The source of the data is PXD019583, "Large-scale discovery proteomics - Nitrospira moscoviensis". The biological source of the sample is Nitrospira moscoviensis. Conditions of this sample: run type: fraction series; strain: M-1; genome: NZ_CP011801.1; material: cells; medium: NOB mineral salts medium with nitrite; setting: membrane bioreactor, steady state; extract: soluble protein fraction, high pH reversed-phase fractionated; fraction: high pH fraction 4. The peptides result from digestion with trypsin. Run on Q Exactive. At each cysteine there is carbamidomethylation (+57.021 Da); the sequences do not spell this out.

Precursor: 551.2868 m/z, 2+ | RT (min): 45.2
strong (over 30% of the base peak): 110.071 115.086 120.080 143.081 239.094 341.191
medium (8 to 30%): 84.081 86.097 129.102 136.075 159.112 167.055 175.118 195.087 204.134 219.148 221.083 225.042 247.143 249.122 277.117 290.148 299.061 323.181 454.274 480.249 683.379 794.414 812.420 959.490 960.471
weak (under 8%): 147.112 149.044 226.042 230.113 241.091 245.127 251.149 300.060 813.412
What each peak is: {"y1": 147.112, "y2": 204.134, "y3": 341.191, "y4": 454.274, "y6": 683.379, "y7": 812.420, "y8": 959.490, "y8++": 480.249, "b1": 143.081, "b2": 290.148, "y1-H2O": 129.102, "y3-H2O": 323.181, "y7-H2O": 794.414, "a1": 115.086, "int HG": 195.087, "int TQ": 230.113, "int FE-CO": 249.122, "int IH": 251.149, "int FE": 277.117, "K-NH3 immonium": 84.081, "L/I immonium": 86.097, "H immonium": 110.071, "F immonium": 120.080}
Possible peptides:
1. [Carbamyl]-VFETQIHGK (confidence 85%)
Modified residues: carbamylation on the N-terminus | Chemical formula: C49H76N14O15 | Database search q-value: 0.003 | Precursor neutral mass: 1100.559 Da | Order not shown by the fragments: T4-Q5